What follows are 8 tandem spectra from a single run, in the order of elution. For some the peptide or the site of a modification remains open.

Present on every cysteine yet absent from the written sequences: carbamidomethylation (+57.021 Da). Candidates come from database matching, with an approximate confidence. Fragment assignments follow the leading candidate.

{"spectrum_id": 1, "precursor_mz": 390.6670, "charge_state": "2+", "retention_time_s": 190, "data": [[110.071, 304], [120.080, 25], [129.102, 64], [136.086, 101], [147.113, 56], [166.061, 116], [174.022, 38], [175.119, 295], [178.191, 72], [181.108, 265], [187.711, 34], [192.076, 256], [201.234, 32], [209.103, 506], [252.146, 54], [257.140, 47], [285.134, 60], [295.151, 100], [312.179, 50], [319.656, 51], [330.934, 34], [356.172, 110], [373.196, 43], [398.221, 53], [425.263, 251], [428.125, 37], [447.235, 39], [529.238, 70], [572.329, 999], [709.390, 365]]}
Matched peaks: none
Peptide: unidentified

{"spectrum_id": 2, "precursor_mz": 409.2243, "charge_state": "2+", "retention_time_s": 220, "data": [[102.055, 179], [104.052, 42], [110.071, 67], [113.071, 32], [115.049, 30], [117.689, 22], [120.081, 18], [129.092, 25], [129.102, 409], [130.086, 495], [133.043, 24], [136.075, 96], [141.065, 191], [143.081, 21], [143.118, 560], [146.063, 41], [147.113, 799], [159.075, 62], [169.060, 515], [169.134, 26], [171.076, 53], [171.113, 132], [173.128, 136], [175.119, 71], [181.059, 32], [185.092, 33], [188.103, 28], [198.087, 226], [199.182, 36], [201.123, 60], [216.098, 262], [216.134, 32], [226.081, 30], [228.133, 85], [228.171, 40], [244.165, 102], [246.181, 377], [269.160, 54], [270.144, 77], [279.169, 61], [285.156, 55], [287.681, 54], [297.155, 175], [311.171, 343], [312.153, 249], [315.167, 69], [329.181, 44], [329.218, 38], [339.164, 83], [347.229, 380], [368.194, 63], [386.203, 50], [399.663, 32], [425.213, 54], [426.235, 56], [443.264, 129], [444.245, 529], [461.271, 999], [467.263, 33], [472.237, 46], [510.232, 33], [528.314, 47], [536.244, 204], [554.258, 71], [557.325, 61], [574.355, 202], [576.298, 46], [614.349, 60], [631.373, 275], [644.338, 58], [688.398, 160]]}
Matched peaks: 102.06 = a1, 115.05 = internal GG, 129.10 = y1-H2O, 130.09 = y1-NH3, 143.12 = internal GL-CO, 147.11 = y1, 159.08 = a2, 169.06 = b2-H2O, 171.11 = internal GL, 173.13 = internal TV-CO, 201.12 = internal TV, 216.10 = a3, 226.08 = b3-H2O, 228.13 = internal LN, 228.17 = y2-H2O, 246.18 = y2, 279.17 = y5-NH3++, 285.16 = internal GLN, 287.68 = y5++, 297.16 = internal NTV-H2O, 311.17 = internal LNT-H2O, 315.17 = internal NTV, 329.18 = internal LNT, 329.22 = y3-H2O, 339.16 = b4-H2O, 347.23 = y3, 386.20 = internal GLNT, 443.26 = y4-H2O, 444.25 = y4-NH3, 461.27 = y4, 554.26 = b6-H2O, 557.33 = y5-NH3, 574.36 = y5, 614.35 = y6-NH3, 631.37 = y6, 688.40 = y7
Peptide: EGGLNTVK
Reliability: 0.99
Close rivals: none
Order not shown by the fragments: none

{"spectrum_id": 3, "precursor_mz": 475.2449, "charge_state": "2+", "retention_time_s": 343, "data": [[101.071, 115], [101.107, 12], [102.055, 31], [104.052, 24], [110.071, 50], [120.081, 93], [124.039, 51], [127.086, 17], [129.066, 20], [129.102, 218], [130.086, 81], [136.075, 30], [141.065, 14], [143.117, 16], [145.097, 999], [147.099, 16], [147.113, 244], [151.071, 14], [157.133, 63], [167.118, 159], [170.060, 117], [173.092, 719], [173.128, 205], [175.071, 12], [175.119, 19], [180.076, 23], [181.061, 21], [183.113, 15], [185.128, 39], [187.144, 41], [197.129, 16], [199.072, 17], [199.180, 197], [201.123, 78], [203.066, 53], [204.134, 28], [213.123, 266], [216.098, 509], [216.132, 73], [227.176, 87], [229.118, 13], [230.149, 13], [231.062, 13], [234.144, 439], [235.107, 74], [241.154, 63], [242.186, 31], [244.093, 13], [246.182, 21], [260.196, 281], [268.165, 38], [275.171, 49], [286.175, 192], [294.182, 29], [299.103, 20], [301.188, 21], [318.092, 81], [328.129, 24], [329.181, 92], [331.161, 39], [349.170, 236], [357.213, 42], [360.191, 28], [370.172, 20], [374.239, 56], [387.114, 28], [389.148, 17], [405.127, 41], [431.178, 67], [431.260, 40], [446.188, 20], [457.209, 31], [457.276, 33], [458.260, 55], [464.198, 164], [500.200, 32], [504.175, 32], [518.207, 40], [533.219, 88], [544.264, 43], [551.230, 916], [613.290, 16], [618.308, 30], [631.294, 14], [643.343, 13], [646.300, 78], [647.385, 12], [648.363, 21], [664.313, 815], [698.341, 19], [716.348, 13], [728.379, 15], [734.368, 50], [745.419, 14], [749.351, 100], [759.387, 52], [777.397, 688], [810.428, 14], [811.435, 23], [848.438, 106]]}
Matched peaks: 104.05 = M immonium, 145.10 = a2, 157.13 = internal AL-CO, 173.09 = b2, 175.12 = y1, 185.13 = internal AL, 199.18 = internal LL-CO, 227.18 = internal LL, 268.17 = b3-H2O, 286.18 = b3, 533.22 = y4-H2O, 551.23 = y4, 646.30 = y5-H2O, 664.31 = y5, 759.39 = y6-H2O, 777.40 = y6, 848.44 = y7
Peptide: TALLNM[Oxidation]DR
Reliability: 0.30
Close rivals: none

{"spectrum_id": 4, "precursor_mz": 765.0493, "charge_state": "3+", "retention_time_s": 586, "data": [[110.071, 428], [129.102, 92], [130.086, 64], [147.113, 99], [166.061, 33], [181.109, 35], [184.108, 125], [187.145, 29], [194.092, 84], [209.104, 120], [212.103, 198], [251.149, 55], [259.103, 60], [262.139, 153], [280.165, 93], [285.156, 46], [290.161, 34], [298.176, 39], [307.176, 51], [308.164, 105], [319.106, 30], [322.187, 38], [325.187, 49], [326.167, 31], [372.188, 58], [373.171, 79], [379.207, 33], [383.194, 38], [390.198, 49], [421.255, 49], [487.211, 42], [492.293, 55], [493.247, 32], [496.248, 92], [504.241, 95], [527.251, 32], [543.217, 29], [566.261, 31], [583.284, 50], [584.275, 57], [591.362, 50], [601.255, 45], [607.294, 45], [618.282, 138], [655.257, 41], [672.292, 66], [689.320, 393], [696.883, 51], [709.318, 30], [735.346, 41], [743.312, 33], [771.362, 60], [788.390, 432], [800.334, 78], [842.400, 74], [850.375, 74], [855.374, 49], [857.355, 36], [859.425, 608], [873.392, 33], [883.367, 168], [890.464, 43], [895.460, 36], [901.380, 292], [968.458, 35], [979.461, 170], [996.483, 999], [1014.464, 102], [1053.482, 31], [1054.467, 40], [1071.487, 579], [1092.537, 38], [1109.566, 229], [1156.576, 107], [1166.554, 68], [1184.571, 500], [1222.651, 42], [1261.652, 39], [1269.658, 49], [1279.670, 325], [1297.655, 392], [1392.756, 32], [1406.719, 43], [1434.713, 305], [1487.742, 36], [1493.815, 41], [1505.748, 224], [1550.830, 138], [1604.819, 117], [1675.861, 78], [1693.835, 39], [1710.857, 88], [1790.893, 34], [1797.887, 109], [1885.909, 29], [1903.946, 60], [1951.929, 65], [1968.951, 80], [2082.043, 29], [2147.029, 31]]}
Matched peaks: none
Peptide: no reliable match

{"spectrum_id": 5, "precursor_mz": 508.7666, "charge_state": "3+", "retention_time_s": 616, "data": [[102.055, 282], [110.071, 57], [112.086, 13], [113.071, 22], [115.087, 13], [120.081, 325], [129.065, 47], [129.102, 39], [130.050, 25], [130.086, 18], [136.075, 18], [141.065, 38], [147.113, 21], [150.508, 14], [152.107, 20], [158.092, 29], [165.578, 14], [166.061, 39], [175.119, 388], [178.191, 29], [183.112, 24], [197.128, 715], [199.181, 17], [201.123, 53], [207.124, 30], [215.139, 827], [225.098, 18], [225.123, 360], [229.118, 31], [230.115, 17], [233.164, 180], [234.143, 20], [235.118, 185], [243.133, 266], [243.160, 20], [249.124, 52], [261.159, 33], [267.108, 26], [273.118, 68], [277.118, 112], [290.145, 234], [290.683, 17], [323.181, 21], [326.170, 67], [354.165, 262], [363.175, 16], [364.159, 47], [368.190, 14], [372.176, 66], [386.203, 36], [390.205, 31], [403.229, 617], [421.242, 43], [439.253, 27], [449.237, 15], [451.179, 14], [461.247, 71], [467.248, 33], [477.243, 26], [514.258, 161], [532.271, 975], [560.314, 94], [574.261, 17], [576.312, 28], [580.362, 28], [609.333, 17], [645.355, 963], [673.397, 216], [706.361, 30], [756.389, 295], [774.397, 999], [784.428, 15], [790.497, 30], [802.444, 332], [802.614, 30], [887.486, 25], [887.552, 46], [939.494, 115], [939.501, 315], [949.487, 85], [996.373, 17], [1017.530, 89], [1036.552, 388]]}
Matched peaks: none
Peptide: unknown

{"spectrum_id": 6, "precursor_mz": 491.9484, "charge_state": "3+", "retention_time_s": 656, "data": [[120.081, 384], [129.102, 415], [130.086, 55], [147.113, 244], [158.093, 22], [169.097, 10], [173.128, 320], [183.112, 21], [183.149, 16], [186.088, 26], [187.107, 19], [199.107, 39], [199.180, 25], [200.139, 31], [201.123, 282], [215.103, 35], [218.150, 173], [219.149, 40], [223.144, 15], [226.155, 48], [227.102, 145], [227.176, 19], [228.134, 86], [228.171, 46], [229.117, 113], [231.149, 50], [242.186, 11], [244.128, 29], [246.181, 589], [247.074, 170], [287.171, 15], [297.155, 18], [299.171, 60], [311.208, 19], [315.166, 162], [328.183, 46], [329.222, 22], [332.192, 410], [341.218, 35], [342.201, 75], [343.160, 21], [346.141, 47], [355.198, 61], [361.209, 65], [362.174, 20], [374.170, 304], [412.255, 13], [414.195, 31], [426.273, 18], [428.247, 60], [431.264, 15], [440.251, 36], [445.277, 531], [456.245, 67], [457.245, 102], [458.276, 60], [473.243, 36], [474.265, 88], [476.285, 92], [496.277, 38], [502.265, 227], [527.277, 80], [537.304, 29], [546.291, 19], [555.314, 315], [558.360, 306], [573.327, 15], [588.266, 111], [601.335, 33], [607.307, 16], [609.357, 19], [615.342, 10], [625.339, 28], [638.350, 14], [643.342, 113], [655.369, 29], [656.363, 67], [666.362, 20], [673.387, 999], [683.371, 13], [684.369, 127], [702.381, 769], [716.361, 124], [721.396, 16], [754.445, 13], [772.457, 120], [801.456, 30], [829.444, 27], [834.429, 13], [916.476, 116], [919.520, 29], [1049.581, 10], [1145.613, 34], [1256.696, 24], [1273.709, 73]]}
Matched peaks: none
Peptide: unknown

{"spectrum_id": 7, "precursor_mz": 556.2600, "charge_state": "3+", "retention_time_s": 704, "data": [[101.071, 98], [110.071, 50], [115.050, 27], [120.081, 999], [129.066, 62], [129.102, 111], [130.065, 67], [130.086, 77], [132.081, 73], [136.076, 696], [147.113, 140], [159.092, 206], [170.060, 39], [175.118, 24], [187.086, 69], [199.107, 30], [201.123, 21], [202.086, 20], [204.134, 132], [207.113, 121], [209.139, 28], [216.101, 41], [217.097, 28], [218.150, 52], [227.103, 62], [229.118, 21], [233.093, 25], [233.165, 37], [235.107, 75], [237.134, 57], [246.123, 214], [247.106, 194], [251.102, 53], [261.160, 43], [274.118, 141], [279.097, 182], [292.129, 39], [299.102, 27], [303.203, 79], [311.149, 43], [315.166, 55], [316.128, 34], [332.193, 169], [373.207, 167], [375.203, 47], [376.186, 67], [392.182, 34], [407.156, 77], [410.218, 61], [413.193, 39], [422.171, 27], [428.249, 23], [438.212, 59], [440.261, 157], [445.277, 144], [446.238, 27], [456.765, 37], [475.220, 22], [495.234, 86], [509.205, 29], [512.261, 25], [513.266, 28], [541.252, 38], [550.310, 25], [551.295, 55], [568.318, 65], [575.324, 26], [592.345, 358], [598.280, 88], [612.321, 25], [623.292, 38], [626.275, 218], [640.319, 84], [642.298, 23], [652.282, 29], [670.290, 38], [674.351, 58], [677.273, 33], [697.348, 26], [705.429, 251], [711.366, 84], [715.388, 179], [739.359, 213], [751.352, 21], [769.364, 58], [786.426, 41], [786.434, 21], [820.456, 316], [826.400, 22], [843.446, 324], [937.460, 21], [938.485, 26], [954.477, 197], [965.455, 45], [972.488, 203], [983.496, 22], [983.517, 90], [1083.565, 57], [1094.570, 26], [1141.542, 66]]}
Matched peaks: none
Peptide: no peptide assigned

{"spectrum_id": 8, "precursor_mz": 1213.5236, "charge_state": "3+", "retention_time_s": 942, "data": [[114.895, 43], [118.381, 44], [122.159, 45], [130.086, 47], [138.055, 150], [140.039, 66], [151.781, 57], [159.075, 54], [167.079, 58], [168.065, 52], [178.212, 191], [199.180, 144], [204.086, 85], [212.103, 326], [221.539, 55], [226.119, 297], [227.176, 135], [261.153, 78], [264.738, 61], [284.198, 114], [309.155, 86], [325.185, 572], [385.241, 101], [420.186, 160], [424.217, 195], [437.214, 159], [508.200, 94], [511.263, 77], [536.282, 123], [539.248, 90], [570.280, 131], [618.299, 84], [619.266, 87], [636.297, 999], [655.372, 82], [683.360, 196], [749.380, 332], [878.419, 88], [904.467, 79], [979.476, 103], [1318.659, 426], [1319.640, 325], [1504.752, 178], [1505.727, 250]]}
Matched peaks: none
Peptide: unassigned
Several fragments fit a peptide of similar m/z: ILGTPNPQVWPELTELPDYNK (2+, m/z 1212.63): 227.18 = b2, 284.20 = b3, 424.22 = y3, 539.25 = y4, 636.30 = y5, 749.38 = y6, 979.48 = y8, 1318.66 = y11

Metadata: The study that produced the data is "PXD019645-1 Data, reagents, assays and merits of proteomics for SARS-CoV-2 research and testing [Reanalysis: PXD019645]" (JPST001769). The proteins had been digested by trypsin. The mass spectrometer was Orbitrap Fusion Lumos.